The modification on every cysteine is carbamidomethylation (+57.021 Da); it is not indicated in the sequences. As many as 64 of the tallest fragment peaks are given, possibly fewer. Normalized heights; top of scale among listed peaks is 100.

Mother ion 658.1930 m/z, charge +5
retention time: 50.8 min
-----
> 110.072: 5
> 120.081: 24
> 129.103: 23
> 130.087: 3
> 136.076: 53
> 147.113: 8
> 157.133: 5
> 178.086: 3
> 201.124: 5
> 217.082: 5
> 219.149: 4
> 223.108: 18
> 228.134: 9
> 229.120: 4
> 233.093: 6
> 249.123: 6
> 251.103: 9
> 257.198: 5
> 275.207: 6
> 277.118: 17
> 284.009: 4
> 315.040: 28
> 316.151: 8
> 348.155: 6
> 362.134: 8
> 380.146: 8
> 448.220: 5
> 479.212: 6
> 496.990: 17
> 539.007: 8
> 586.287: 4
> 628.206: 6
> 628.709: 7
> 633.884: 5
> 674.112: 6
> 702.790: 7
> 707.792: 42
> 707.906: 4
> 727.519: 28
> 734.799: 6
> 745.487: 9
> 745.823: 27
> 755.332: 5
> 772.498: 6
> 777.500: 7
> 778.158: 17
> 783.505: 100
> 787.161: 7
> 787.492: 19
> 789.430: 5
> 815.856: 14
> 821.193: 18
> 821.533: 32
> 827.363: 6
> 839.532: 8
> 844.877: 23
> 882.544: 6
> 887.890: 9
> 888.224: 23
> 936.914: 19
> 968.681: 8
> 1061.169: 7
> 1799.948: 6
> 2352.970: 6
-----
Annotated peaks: F immonium = 120.081, y1-H2O = 129.103, y1-NH3 = 130.087, Y immonium = 136.076, y1 = 147.113, int. EV-CO = 201.124, int. SE = 217.082, a2 = 223.108, int. IN = 228.134, int. EV = 229.120, b2-H2O = 233.093, int. FE-CO = 249.123, b2 = 251.103, y2-H2O = 257.198, y2 = 275.207, int. FE = 277.118, int. SEV = 316.151, int. FEA = 348.155, b3-H2O = 362.134, b3 = 380.146, b4 = 479.212, y17^3+ = 674.112, y18^3+ = 707.792, y6 = 727.519, y19^3+ = 745.487, b6 = 755.332, y20^3+ = 783.505, y21^3+ = 821.193, y21^3+ iso1 = 821.533, y22^3+ = 844.877, y23^3+ = 887.890, y23^3+ iso1 = 888.224, y24^3+ = 936.914
Top candidate: YSEVFEAINITNNERVVVKILKPVKKKK
Confidence in the match: 0.99
Could also be: nothing close
Mods: none
Precursor mass error: +3.3 ppm
Matched intensity: 67%
Source protein: Casein kinase II subunit alpha' (CSNK2A2, P19784)
Organism: Homo sapiens
Neutral mass: 3285.929 Da

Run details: Sample species: Homo sapiens. The proteins underwent trypsin digestion. Precursors were fragmented using HCD.